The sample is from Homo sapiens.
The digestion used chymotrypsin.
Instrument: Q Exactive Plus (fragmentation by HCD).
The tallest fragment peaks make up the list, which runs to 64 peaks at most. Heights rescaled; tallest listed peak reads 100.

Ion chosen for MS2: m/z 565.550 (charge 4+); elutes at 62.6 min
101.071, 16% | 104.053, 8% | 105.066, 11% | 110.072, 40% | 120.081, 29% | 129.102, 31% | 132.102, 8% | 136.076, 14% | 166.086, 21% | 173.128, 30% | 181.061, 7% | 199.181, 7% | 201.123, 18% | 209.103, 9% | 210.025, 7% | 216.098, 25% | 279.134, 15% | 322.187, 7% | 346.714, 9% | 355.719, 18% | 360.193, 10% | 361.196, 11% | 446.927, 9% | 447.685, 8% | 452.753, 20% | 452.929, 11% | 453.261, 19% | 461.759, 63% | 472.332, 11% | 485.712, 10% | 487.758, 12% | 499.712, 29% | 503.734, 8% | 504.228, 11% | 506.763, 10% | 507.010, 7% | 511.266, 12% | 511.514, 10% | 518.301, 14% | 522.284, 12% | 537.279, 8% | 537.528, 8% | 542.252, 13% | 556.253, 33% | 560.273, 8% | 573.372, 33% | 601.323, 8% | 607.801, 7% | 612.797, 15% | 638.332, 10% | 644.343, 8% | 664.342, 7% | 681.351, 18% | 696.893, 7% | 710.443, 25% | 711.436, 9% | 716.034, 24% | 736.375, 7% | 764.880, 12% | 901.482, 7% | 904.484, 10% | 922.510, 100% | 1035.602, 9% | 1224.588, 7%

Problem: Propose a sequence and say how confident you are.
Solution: ISQESDKDAHLIPDHTIRAL
How sure: 99%

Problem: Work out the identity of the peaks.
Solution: immonium Q 101.071, immonium H 110.072, y1 132.102, a2 173.128, b2 201.123, AH internal 209.103, SQ internal 216.098, AHL internal 322.187, y6-H2O^2+ 346.714, y6^2+ 355.719, y8-H2O^2+ 452.753, y12^3+ 452.929, y8^2+ 461.759, y9^2+ 518.301, y19^4+ 537.279, y19^4+ M+1 537.528, b10^2+ 556.253, y5 573.372, y16^3+ 601.323, b11^2+ 612.797, y17^3+ 644.343, y19^3+ 716.034, y16^2+ 901.482, y8 922.510, y9 1035.602, b11 1224.588